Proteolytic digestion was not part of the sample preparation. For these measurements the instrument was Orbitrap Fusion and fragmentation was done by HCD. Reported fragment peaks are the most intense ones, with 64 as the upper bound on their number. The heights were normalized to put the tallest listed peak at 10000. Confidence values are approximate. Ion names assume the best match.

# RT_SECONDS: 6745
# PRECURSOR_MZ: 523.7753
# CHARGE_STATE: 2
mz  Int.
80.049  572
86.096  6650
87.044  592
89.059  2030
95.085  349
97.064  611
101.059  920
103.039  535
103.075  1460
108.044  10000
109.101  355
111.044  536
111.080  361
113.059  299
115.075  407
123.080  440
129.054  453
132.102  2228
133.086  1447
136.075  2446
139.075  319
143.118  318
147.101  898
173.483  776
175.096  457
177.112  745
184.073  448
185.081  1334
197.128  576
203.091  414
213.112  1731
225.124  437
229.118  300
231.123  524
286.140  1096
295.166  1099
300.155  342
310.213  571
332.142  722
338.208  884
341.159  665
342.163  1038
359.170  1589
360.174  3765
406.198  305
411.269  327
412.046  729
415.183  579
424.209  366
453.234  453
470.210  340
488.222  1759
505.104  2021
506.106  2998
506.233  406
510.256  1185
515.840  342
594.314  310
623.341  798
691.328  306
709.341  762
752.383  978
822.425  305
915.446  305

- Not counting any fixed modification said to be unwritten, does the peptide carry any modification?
  Yes. Modification entry: cyclisation to pyroglutamate on the N-terminus.

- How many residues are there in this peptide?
  The peptide has 9 residues.

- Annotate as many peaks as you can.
  86.096  L/I immonium
132.102  y1
136.075  Y immonium
197.128  a2
225.124  b2
286.140  internal IDG
295.166  y2
300.155  internal GLE
310.213  a3
338.208  b3
406.198  y3-H2O
415.183  internal DGLE
424.209  y3
453.234  b4
510.256  b5
594.314  y5
623.341  b6
691.328  y6-H2O
709.341  y6
752.383  b7
822.425  y7
915.446  b8

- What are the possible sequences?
  [-17.0265]-QLIDGLEYL
Posterior probability: 0.99

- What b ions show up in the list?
  b2, b3, b4, b5, b6, b7 and b8.

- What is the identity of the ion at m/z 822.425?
  What appears at m/z 822.425 is y7, namely the last 7 residues (IDGLEYL), charge 1+.

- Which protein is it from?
  Serine/threonine-protein kinase STK11 (STK11, Q15831), residues 159 to 167.